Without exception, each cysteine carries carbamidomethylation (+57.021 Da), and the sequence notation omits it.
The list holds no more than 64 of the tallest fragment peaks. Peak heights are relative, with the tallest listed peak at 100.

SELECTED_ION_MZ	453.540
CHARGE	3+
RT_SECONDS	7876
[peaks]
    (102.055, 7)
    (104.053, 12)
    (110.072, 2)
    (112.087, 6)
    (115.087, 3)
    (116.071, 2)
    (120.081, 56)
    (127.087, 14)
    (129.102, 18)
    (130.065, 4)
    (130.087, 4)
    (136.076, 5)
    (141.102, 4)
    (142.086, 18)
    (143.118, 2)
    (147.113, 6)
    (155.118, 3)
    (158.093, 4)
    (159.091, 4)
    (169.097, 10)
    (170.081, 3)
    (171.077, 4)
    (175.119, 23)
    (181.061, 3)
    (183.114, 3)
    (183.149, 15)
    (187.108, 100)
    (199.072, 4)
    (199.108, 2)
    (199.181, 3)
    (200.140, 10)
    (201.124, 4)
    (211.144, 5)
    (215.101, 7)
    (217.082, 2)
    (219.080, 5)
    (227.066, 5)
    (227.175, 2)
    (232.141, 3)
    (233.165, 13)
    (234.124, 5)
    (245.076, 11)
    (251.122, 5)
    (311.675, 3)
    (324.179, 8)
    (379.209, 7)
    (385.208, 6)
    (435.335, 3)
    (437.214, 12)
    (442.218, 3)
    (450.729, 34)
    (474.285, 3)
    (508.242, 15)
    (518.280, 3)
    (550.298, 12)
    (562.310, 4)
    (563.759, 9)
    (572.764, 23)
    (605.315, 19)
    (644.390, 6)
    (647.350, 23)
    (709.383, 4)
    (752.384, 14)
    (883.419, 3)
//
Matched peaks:
175.119	y1 +R
232.141	y2 +G
379.209	y3 +F
311.675	y5 2+ +SR
385.208	y6 2+ +F
450.729	y7 2+ +M
508.242	y8 2+ +D
572.764	y9 2+ +E
215.101	b2 +DV
158.093	y1-NH3
518.280	y4-NH3
605.315	y5-NH3
752.384	y6-NH3
883.419	y7-NH3
442.218	y7-NH3 2+
563.759	y9-H2O 2+
187.108	a2
217.082	int ED-CO
227.066	int ED-H2O
245.076	int ED
102.055	imm. E
104.053	imm. M
112.087	imm. R-NH3
120.081	imm. F
Call: DVEDMFSRFGR
Est. probability: 0.90
Also possible: none close
PTMs: none; Formula: C58H87N17O19S; Share of listed intensity explained: 59%; Protein match: ELAV-like protein 1 (ELAVL1, Q15717); Position in protein: 121-131

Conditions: The sample comes from Homo sapiens. Conditions of this sample: material: peripheral blood mononuclear cells; treatment: untreated control; extract: nuclear proteins; method: Q Exactive LC-MS/MS. The digesting enzyme was trypsin. Dissociation method: HCD.